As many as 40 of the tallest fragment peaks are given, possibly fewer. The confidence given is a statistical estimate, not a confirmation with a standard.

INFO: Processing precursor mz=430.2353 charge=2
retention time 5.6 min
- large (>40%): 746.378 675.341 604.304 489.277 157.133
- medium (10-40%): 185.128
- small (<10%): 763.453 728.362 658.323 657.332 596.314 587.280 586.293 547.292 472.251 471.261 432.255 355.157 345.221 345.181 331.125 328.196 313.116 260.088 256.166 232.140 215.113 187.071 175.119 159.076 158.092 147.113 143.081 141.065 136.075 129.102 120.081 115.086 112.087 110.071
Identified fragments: {"R-NH3 immonium": 112.087, "internal-AA-CO": 115.086, "internal-AA": 143.081, "a2": 157.133, "y1-NH3": 158.092, "internal-AD-CO": 159.076, "y1": 175.119, "b2": 185.128, "internal-AD": 187.071, "y2-NH3": 215.113, "y2": 232.140, "b3": 256.166, "internal-DGS": 260.088, "y3-NH3": 328.196, "internal-ADGS": 331.125, "y3": 345.221, "y4": 432.255, "y5-NH3": 472.251, "y5": 489.277, "y6-H2O": 586.293, "y6-NH3": 587.280, "y6": 604.304, "y7-H2O": 657.332, "y7": 675.341, "y8-H2O": 728.362, "y8": 746.378}
Sequence: LAADGSLGR
Confidence in the match: secure
Also possible: nothing close
PTMs: none
Monoisotopic mass: 858.4559 Da
Precursor error: +0.1 ppm
Bond coverage: 8 of 8
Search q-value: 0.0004
Measured neutral mass: 858.456 Da

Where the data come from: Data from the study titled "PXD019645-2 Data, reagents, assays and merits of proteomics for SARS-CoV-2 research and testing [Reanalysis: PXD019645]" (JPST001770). For digestion, trypsin was used. The spectra were recorded on Orbitrap Fusion Lumos.